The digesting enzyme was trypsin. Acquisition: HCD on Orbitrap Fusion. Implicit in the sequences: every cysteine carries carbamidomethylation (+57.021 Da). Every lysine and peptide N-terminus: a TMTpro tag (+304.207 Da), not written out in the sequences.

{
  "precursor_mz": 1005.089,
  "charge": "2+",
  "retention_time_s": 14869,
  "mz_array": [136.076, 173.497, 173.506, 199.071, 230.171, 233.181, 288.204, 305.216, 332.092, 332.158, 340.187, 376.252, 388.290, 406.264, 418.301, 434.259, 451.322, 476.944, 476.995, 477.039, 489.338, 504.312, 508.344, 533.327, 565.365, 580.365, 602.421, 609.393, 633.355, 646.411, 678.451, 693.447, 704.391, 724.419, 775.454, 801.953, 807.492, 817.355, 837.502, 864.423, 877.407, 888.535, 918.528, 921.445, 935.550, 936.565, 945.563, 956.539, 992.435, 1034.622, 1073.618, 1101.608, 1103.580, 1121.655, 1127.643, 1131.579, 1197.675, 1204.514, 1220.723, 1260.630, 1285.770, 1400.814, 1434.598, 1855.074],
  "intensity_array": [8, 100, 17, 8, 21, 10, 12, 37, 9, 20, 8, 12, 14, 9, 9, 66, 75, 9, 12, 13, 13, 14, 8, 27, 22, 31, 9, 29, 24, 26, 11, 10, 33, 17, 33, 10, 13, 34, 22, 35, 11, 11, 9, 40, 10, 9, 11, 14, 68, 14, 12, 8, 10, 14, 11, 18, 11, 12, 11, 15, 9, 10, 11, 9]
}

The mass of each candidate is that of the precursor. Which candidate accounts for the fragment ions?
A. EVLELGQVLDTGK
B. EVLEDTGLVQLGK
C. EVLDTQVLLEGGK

Option A. The b and y ion matches total 16 for A, 6 for B and 7 for C.

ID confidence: 0.99
Annotation:
ion	m/z
y1	451.32
b1	434.26
tag ion	305.22
b4	775.45
y3	609.39
b2	533.33
b3	646.41
y5	837.50
y4	724.42
y8	1121.66
b7	1073.62
b6	945.56
b5	888.54
b10	1400.81
a1	406.26
y6	936.57
b9	1285.77
y2	508.34
Another precursor seems to contribute: AQEACGPLEM[+15.9949]DSALSVVQNLEK, 3+, precursor 1005.18. Ions: b2 504.31, y2 580.37, b3 633.36, y3 693.45, b4 704.39, y4 807.49, b5 864.42, b6 921.45, y5 935.55, y6 1034.62, b8 1131.58, y8 1220.72, b9 1260.63